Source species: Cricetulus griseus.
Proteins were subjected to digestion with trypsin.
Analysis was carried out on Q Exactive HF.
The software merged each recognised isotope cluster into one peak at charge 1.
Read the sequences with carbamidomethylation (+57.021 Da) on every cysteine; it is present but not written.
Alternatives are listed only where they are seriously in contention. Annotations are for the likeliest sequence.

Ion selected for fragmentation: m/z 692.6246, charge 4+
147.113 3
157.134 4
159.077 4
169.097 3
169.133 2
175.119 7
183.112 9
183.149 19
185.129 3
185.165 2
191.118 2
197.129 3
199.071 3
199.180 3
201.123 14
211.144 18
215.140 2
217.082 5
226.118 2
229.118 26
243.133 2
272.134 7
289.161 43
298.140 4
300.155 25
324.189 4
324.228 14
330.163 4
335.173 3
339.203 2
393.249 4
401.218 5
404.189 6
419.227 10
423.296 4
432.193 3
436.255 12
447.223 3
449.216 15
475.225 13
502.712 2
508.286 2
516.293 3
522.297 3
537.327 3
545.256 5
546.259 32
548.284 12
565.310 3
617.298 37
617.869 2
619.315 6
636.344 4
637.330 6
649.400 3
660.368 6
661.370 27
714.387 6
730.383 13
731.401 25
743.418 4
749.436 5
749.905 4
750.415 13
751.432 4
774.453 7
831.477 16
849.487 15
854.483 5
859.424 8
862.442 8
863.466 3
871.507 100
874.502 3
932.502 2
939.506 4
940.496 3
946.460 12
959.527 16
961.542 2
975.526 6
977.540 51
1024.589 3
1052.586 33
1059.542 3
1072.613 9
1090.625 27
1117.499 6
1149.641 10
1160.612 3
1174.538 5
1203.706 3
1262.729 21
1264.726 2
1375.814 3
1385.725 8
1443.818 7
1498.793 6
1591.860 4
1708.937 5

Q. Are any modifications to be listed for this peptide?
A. No, none.

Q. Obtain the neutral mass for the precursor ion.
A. Computed: 2766.469 Da. Method: (m/z − 1.00728) × 4.

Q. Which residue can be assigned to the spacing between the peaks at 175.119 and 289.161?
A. With a residue mass of 114.043, asparagine (N) matches the gap of 114.042.

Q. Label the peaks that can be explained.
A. y_1 = 175.119, a_2 = 201.123, int PGA = 226.118, b_2 = 229.118, y_2-17 = 272.134, y_2 = 289.161, int PAE = 298.140, b_3 = 300.155, int LPL = 324.228, int LSE = 330.163, int PGAL = 339.203, y_3 = 404.189, a_4 = 419.227, int PGALP = 436.255, b_4 = 447.223, y_4 = 475.225, y_5 = 546.259, y_6 = 617.298, int PAELFR = 714.387, y_7 = 730.383, b_14(2+) = 749.905, y_8 = 859.424, y_9 = 946.460, y_10 = 1059.542, b_10 = 1160.612, b_13 = 1385.725, b_14 = 1498.793, b_16 = 1708.937

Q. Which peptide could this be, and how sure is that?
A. LDAFPAELFRPGALPLLSELAAADNR, probability 0.99

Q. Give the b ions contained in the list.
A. b2, b3, b4, b10, b13, b14 and b16.

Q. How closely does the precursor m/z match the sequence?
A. Using the theoretical m/z of 692.6249, one obtains an error of -0.4 ppm.

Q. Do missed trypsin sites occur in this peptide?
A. The peptide contains none.

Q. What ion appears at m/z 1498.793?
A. That peak, m/z 1498.793, is b_14: the first 14 residues (LDAFPAELFRPGAL), charge 1+.